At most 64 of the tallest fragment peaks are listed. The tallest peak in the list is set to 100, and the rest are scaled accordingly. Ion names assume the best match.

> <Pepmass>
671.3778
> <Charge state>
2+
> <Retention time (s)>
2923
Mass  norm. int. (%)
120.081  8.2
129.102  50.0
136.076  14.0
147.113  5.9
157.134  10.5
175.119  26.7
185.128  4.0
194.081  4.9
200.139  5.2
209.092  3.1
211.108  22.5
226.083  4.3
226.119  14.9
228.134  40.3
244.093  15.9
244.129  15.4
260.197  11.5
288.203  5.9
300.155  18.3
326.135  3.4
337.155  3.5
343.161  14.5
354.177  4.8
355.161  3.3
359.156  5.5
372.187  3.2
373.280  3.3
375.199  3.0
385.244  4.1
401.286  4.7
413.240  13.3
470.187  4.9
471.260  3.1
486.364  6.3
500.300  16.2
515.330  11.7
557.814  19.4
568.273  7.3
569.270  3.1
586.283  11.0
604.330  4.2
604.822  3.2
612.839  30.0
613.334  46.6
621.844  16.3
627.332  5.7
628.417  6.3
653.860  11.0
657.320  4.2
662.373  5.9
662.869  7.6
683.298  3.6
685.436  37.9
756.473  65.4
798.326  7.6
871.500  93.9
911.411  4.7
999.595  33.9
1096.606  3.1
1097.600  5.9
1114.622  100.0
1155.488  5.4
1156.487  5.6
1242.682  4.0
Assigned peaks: 175.119 = y(1), 200.139 = a(2), 211.108 = b(2)-NH3, 228.134 = b(2), 244.093 = int. QD, 244.129 = int. DK, 288.203 = y(2), 326.135 = b(3)-NH3, 343.161 = b(3), 359.156 = int. DKD, 372.187 = int. QDK, 401.286 = y(3), 471.260 = b(4), 500.300 = y(9)++, 515.330 = y(4), 557.814 = y(10)++, 568.273 = b(5)-H2O, 586.283 = b(5), 612.839 = y(11)-H2O++, 613.334 = y(11)-NH3++, 621.844 = y(11)++, 628.417 = y(5), 657.320 = b(6), 662.373 = precursor-H2O++, 662.869 = precursor-NH3++, 685.436 = y(6), 756.473 = y(7), 871.500 = y(8), 999.595 = y(9), 1096.606 = y(10)-H2O, 1097.600 = y(10)-NH3, 1114.622 = y(10), 1242.682 = y(11)
ID: VQDKDAGLNLLR (confident, 99%)
Mods: none; Molecular formula: C57H100N18O19; Theoretical neutral mass: 1340.7412 Da; Mass error: -0.1 ppm; Backbone bonds with an ion: 11 of 11; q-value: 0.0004

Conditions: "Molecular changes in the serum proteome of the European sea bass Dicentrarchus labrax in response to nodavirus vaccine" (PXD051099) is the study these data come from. Species sampled: Dicentrarchus labrax. Experimental condition: material: blood serum. Peptides were generated by digestion with trypsin. Acquisition was done on Orbitrap Exploris 480.